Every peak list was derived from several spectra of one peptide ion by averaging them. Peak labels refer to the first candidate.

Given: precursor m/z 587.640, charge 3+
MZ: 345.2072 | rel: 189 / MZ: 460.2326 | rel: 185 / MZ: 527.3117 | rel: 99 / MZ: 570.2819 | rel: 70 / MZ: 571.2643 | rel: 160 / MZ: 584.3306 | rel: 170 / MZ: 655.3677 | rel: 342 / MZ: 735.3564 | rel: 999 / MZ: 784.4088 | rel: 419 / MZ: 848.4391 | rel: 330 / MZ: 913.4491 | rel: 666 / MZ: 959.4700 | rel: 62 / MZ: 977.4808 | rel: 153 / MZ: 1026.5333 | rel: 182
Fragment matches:
345.2072 → y3
460.2326 → y4
735.3564 → y6
848.4391 → y7
977.4808 → y8
527.3117 → b5
584.3306 → b6
655.3677 → b7
784.4088 → b8
913.4491 → b9
1026.5333 → b10
570.2819 → y5-H2O
571.2643 → y5-NH3
959.4700 → y8-H2O
Rank 1: KVGIEGAEELFQDPTK [99%]
Elemental formula: C78H125N19O27
Calculated mass: 1759.8992 Da
Matched intensity: 100%
Order not shown by the fragments: K1-E5, F11-Q12, P14-K16

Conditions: Organism(s): Zea mays. MS2 fragmentation method: CID.